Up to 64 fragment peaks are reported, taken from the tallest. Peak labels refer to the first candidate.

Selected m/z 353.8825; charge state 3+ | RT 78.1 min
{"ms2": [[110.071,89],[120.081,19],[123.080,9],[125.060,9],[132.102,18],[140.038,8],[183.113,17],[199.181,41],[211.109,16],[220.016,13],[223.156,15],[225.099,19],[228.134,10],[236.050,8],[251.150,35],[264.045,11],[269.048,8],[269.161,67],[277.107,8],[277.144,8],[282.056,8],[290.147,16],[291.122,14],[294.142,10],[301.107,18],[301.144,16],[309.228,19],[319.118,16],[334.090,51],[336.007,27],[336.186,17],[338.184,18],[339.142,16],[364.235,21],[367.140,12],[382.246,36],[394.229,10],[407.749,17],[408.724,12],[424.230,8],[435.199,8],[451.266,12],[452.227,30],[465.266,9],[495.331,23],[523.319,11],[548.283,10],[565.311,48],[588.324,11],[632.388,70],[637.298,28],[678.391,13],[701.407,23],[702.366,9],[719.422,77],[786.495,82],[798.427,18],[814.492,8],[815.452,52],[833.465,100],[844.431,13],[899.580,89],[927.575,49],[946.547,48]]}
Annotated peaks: 132.102 [y1], 269.161 [y2], 382.246 [y3], 495.331 [y4], 632.388 [y5], 719.422 [y6], 833.465 [y7], 946.547 [y8], 565.311 [b5], 678.391 [b6], 251.150 [y2-H2O], 364.235 [y3-H2O], 701.407 [y6-H2O], 815.452 [y7-H2O], 408.724 [y7-NH3++], 465.266 [y8-NH3++], 548.283 [b5-NH3], 199.181 [a2], 225.099 [int. SH], 228.134 [int. LN], 338.184 [int. SHI], 339.142 [int. NSH], 451.266 [int. SHIL], 452.227 [int. LNSH], 110.071 [H immonium]
Proposed peptide: LLNSHILHL 0.99
Molecular formula: C49H82N14O12
Calculated mass: 1058.6237 Da
Mass error: +1.9 ppm
Intensity explained: 55%
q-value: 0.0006
Protein: WD repeat and FYVE domain-containing protein 3 (WDFY3, Q8IZQ1)
Position in protein: 1467-1475
Observed mass: 1058.626 Da
Residues whose order the peaks leave open: none

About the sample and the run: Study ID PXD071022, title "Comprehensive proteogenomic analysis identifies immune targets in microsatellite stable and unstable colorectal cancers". Material from Homo sapiens was analysed. Sample details: material: primary tumor tissue (colon); clinical group: colorectal adenocarcinoma; extract: HLA class I peptides (W6/32 immunoprecipitation). Keep in mind that nobody digested this sample with a protease before measuring it. Mass spectrometer: Orbitrap Ascend.